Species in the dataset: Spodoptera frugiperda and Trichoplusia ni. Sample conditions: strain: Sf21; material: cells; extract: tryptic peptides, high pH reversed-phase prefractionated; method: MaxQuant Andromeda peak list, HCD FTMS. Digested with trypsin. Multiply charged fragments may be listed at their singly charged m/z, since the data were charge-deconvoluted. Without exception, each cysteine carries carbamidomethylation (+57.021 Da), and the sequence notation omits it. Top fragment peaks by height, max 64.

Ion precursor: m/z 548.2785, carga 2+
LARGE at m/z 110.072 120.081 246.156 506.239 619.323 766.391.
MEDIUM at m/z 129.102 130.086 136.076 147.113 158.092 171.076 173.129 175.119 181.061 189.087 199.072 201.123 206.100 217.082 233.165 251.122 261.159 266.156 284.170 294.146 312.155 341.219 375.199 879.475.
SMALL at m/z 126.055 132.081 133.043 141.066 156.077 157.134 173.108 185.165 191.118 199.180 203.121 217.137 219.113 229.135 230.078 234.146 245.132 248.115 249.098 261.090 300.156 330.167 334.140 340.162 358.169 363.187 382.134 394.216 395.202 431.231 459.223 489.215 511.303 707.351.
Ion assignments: 120.081 imm. F, 766.391 y6, 619.323 y5, 506.239 y4, 246.156 y2, 175.119 y1, 199.072 b2-H2O, 233.165 int. IF-CO, 312.155 b3-H2O, 217.082 b2, 261.159 int. IF, 375.199 y3, 201.123 int. SI, 879.475 y7, 189.087 a2, 158.092 y1-NH3, 173.129 int. SI-CO, 261.090 int. ME, 459.223 b4-H2O, 489.215 y4-NH3, 358.169 y3-NH3, 330.167 b3, 245.132 int. LM, 217.137 int. LM-CO
Leading candidate: ESIFLMEAR
Certainty: 0.99
Not ruled out: none
PTMs: none
Error: -0.5 ppm
Matched intensity: 69%
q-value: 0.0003
Neutral mass: 1094.542 Da